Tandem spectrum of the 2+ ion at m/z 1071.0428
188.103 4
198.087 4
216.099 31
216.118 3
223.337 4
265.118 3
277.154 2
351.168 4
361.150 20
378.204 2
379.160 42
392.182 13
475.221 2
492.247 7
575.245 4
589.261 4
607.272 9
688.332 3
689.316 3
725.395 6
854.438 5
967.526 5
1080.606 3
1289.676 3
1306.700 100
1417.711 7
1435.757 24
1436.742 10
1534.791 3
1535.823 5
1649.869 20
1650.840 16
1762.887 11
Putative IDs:
#1 NTYIDVEPEIIEHDNVLK: 99%
PTMs: none; Chemical formula: C95H149N23O33; Theoretical neutral mass: 2140.0688 Da; From protein: Flap endonuclease 1 (fen, A0A060HFX3); Organism: Nitrososphaera viennensis; Measured neutral mass: 2140.071 Da; Stretches of unproven order: N1-T2, P8-E9, H13-K18
Marked peaks: a(2)+ (188.10) | b(2)-H2O+ (198.09) | b(2)+ (216.10) | int(TY) (265.12) | int(YI) (277.15) | a(3)+ (351.17) | b(3)-H2O+ (361.15) | int(TYI) (378.20) | b(3)+ (379.16) | int(YID) (392.18) | b(4)-NH3+ (475.22) | b(4)+ (492.25) | b(5)-H2O+ (589.26) | b(5)+ (607.27) | b(6)-H2O+ (688.33) | b(6)-NH3+ (689.32) | y(6)+ (725.40) | y(7)+ (854.44) | y(8)+ (967.53) | y(9)+ (1080.61) | y(11)-NH3+ (1289.68) | y(11)+ (1306.70) | y(12)+ (1435.76) | y(13)+ (1534.79)

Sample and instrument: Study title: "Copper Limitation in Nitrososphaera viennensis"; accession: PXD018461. The sample derives from Nitrososphaera viennensis EN76. Conditions of this sample: strain: EN76; material: cells; treatment: copper limitation (TETA chelator); time: 13 days; extract: TRIzol protein extract. The digestion used trypsin. Instrument for these spectra: Q Exactive Plus. Multiply charged fragments may be listed at their singly charged m/z, since the data were charge-deconvoluted.